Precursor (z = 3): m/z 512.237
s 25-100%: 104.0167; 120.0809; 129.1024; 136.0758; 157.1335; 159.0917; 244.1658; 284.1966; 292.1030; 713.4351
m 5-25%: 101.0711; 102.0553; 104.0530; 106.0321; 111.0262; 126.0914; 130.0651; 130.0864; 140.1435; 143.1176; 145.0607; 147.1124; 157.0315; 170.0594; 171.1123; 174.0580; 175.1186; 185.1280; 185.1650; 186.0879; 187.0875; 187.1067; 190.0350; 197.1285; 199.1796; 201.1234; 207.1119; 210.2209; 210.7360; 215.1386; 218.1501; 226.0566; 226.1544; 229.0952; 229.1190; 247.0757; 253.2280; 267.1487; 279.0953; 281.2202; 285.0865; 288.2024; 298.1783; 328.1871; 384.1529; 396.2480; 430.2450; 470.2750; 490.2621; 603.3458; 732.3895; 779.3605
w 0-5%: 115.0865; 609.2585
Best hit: MDANNAWDANTLAK (0.90)
PTMs: none
Calculated mass: 1533.6882 Da
Bond coverage: 4 of 13
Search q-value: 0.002
Protein match: Uncharacterized ABC transporter ATP-binding protein YfmR (yfmR, O06476)
Location: 128-141
What each peak is:
  104.05 imm M
  129.10 y1-H2O
  130.09 y1-NH3
  147.11 y1
  159.09 imm W
  201.12 y2-NH3
  218.15 y2
  247.08 b2
  732.39 y7

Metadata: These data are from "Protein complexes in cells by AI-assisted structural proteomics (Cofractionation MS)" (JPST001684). In terms of species, the sample is from Bacillus subtilis subsp. subtilis str. 168. Experimental condition: strain: 168. Digestion of the proteins employed trypsin. Data acquired on Q Exactive.